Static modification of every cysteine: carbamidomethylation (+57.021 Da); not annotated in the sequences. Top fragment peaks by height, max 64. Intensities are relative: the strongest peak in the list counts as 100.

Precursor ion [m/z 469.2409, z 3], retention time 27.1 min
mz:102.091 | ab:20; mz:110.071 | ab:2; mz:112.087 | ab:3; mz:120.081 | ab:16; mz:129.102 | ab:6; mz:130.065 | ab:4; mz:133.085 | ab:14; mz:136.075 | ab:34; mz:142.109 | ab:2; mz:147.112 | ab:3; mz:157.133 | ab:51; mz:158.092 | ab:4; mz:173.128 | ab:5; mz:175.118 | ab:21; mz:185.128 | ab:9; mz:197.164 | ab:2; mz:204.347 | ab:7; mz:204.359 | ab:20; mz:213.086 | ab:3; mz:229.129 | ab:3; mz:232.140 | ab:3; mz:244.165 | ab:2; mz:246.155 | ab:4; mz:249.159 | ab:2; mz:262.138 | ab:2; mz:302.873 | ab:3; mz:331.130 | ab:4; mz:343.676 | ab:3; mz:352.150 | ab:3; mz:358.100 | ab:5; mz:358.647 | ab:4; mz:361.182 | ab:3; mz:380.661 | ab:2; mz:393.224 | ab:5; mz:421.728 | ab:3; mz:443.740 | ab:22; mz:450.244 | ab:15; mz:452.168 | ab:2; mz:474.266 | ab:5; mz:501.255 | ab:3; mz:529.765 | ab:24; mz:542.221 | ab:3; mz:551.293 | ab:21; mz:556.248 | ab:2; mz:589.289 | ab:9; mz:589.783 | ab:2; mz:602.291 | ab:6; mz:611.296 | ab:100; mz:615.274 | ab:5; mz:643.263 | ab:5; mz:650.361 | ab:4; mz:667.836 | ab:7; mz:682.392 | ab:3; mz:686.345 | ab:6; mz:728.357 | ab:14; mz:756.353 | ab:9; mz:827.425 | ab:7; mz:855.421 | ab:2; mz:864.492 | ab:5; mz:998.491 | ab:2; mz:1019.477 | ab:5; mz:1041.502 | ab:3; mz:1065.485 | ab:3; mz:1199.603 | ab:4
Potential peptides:
1. ALYGDTLVTGFAR + a sodium ion in place of a proton (+21.982 Da) (site open)	high, 90%
Measured neutral mass: 1404.701 Da
Fragment matches:
mz:102.091 | ab:20 | ann:?; mz:110.071 | ab:2 | ann:?; mz:112.087 | ab:3 | ann:R-NH3 immonium; mz:120.081 | ab:16 | ann:F immonium; mz:129.102 | ab:6 | ann:?; mz:130.065 | ab:4 | ann:?; mz:133.085 | ab:14 | ann:?; mz:136.075 | ab:34 | ann:Y immonium; mz:142.109 | ab:2 | ann:?; mz:147.112 | ab:3 | ann:?; mz:157.133 | ab:51 | ann:a2+; mz:158.092 | ab:4 | ann:y1-NH3+; mz:173.128 | ab:5 | ann:?; mz:175.118 | ab:21 | ann:y1+; mz:185.128 | ab:9 | ann:b2+; mz:197.164 | ab:2 | ann:?; mz:204.347 | ab:7 | ann:?; mz:204.359 | ab:20 | ann:?; mz:213.086 | ab:3 | ann:?; mz:229.129 | ab:3 | ann:y2-NH3+; mz:232.140 | ab:3 | ann:?; mz:244.165 | ab:2 | ann:?; mz:246.155 | ab:4 | ann:y2+; mz:249.159 | ab:2 | ann:?; mz:262.138 | ab:2 | ann:?; mz:302.873 | ab:3 | ann:?; mz:331.130 | ab:4 | ann:?; mz:343.676 | ab:3 | ann:?; mz:352.150 | ab:3 | ann:internal D[Cation:Na]TL; mz:358.100 | ab:5 | ann:internal YGD[Cation:Na]; mz:358.647 | ab:4 | ann:?; mz:361.182 | ab:3 | ann:?; mz:380.661 | ab:2 | ann:?; mz:393.224 | ab:5 | ann:y3+; mz:421.728 | ab:3 | ann:?; mz:443.740 | ab:22 | ann:?; mz:450.244 | ab:15 | ann:y4+; mz:452.168 | ab:2 | ann:?; mz:474.266 | ab:5 | ann:?; mz:501.255 | ab:3 | ann:y9++; mz:529.765 | ab:24 | ann:y10++; mz:542.221 | ab:3 | ann:b5+; mz:551.293 | ab:21 | ann:y5+; mz:556.248 | ab:2 | ann:?; mz:589.289 | ab:9 | ann:?; mz:589.783 | ab:2 | ann:?; mz:602.291 | ab:6 | ann:y11-H2O++; mz:611.296 | ab:100 | ann:y11++; mz:615.274 | ab:5 | ann:a6+; mz:643.263 | ab:5 | ann:b6+; mz:650.361 | ab:4 | ann:y6+; mz:667.836 | ab:7 | ann:y12++; mz:682.392 | ab:3 | ann:?; mz:686.345 | ab:6 | ann:?; mz:728.357 | ab:14 | ann:a7+; mz:756.353 | ab:9 | ann:b7+; mz:827.425 | ab:7 | ann:a8+; mz:855.421 | ab:2 | ann:b8+; mz:864.492 | ab:5 | ann:y8+; mz:998.491 | ab:2 | ann:?; mz:1019.477 | ab:5 | ann:?; mz:1041.502 | ab:3 | ann:y10-NH3+; mz:1065.485 | ab:3 | ann:?; mz:1199.603 | ab:4 | ann:?

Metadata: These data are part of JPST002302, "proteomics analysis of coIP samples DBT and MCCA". The sample was obtained from Mus musculus. Digestion of the proteins employed trypsin. Spectra were acquired by HCD fragmentation; the instrument was Q Exactive.